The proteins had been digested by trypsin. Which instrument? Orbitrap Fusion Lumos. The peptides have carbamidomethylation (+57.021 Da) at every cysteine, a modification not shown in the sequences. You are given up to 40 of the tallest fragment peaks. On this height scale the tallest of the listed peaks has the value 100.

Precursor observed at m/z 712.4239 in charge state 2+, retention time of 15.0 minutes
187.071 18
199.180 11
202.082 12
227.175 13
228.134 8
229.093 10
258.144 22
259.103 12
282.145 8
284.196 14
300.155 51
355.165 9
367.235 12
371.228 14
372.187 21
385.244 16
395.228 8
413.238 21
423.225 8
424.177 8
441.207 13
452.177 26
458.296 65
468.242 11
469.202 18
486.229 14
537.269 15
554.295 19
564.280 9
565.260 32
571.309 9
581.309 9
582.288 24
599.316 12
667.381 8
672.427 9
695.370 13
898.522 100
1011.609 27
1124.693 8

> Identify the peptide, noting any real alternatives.
- EGLILPETLPLTK (high)

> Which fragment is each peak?
b2 at 187.071, internal LI-CO at 199.180, internal LI at 227.175, b3-H2O at 282.145, internal GLI at 284.196, b3 at 300.155, a4 at 385.244, b4-H2O at 395.228, b4 at 413.238, y4 at 458.296, y6 at 672.427, y8 at 898.522, y9 at 1011.609, y10 at 1124.693

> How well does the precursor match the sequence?
m/z (calc) = 712.4240; error = -0.1 ppm.

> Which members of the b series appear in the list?
b2, b3 and b4.

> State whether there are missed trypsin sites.
No missed sites.

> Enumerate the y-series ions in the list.
y4, y6, y8, y9 and y10.